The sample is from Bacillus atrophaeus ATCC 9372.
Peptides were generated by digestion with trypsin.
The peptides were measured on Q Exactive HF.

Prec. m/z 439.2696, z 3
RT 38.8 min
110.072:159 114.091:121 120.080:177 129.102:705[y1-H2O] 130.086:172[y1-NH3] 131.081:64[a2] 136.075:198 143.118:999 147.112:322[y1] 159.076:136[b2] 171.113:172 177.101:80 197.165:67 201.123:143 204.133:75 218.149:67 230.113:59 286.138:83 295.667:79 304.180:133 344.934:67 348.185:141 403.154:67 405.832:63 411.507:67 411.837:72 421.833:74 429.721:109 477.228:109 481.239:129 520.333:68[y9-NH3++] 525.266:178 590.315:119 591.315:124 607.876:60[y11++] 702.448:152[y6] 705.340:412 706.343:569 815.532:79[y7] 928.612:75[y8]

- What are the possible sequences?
    TGTQLLADKLKK [confident, 99%]
Probably co-isolated: GIDIESGGK, 2+, precursor 438.23. Ions: b2 171.113, y2 204.133, b3 286.138, y4 348.185, y5 477.228, y6 590.315, y7 705.340